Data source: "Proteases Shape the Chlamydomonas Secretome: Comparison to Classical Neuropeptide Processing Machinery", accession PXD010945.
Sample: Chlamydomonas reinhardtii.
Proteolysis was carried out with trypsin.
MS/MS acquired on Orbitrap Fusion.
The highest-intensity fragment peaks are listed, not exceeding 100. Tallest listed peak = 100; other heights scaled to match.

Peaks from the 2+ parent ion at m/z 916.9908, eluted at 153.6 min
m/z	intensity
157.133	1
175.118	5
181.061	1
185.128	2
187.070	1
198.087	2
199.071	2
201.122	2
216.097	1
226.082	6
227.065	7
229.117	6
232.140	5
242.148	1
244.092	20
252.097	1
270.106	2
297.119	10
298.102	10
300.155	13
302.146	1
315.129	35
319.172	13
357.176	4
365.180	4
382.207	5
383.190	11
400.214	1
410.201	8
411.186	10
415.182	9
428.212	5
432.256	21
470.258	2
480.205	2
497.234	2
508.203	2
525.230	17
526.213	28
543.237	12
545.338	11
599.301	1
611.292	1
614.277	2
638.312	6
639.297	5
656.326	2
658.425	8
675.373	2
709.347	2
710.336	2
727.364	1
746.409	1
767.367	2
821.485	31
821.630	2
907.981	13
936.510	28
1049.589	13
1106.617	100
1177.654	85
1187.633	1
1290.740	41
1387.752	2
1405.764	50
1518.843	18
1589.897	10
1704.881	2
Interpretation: QDALDLAGLDYLILSGR
How sure: 99%
Not ruled out: n/a
Chemical formula: C81H133N21O27; Monoisotopic mass: 1831.9680 Da; Mass error: -0.5 ppm; Explained intensity: 93%; Backbone bonds with an ion: 15 of 16; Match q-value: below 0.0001; Protein: Uncharacterized protein (CHLRE_14g630847v5, A8IUU3); Residues the ladder does not order: Q1-D2
Assigned peaks: internal-AL-CO (157.133), y1 (175.118), internal-AL (185.128), internal-DA (187.070), internal-LS (201.122), a2 (216.097), b2-H2O (226.082), b2-NH3 (227.065), internal-LD (229.117), y2 (232.140), internal-LAG (242.148), b2 (244.092), b3-H2O (297.119), b3-NH3 (298.102), internal-DAL (300.155), y3-NH3 (302.146), b3 (315.129), y3 (319.172), internal-DLAG (357.176), b4-H2O (410.201), b4-NH3 (411.186), internal-DALD (415.182), b4 (428.212), y4 (432.256), b5-H2O (525.230), b5-NH3 (526.213), b5 (543.237), y5 (545.338), b6-H2O (638.312), b6-NH3 (639.297), b6 (656.326), y6 (658.425), b7-H2O (709.347), b7-NH3 (710.336), b7 (727.364), y7 (821.485), p-H2O 2+ (907.981), y8 (936.510), y9 (1049.589), y10 (1106.617), y11 (1177.654), y12 (1290.740), y13-H2O (1387.752), y13 (1405.764), y14 (1518.843), y15 (1589.897)